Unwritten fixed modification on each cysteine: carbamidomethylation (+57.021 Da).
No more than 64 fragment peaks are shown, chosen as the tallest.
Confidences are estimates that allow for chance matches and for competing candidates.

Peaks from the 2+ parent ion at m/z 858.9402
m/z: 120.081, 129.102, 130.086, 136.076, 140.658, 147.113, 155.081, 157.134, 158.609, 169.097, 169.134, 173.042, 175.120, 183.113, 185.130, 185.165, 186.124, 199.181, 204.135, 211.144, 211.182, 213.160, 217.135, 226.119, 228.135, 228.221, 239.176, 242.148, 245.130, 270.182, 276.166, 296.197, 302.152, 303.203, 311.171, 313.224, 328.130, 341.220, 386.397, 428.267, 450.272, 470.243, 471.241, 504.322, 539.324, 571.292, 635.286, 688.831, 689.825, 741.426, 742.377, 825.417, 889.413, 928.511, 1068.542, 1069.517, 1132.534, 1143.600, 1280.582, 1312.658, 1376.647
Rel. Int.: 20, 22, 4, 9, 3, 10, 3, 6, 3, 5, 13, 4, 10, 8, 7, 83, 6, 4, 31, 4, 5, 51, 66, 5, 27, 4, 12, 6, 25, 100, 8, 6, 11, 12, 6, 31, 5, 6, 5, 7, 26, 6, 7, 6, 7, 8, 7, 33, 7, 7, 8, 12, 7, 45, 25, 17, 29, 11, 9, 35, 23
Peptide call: LVGAPFGSVM(ox)YEFVGK - 0.99
Mods: oxidation on M10
Molecular formula: C81H121N17O22S
Calculated mass: 1715.8593 Da
Matched intensity: 74%
Species: Homo sapiens
Measured neutral mass: 1715.866 Da
Fragment assignments: 120.081 (Imm-F); 129.102 (y1-18); 130.086 (y1-17); 136.076 (Imm-Y); 147.113 (y1); 169.097 (int(AP)); 185.165 (a2); 186.124 (y2-18); 204.135 (y2); 213.160 (b2); 217.135 (int(PF-28)); 226.119 (int(GAP)); 228.135 (int(VGA)); 245.130 (int(PF)); 270.182 (b3); 302.152 (int(PFG)); 303.203 (y3); 313.224 (a4); 341.220 (b4); 450.272 (y4); 635.286 (int(PFGSVM(ox))); 688.831 (y12^2+); 742.377 (y6); 825.417 (y7-64); 889.413 (y7); 1068.542 (y10-64); 1132.534 (y10); 1312.658 (y12-64); 1376.647 (y12)

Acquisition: Species sampled: Homo sapiens. Dissociation method: HCD.